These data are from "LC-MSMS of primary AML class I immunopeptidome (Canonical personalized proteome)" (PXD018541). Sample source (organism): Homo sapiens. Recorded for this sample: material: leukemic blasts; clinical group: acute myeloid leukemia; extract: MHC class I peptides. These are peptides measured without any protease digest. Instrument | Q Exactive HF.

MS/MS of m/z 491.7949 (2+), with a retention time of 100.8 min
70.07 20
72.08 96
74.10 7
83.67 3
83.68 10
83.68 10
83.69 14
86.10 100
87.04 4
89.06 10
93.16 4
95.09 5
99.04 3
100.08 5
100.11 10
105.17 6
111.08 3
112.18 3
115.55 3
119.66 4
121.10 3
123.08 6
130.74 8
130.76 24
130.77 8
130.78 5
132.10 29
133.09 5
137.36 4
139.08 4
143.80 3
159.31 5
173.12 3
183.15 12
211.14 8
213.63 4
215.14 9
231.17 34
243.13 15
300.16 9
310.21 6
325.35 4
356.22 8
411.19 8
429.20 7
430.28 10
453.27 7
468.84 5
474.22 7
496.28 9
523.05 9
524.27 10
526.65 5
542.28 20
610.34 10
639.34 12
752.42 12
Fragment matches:
P immonium 70.07
V immonium 72.08
L/I immonium 86.10
y1 132.10
int(PI-CO) 183.15
int(PI) 211.14
a2 215.14
y2 231.17
b2 243.13
int(IAD) 300.16
int(PIV) 310.21
b3 356.22
int(EIAD) 429.20
b5-H2O 524.27
b5 542.28
b6 639.34
b7 752.42
Ranked matches: {"LEIADPIVL": "99%"}
Chemical formula: C46H79N9O14
Calculated mass: 981.5746 Da
Protein match: RING finger protein 145 (RNF145, Q96MT1)
Location: 358-366
Observed mass: 981.575 Da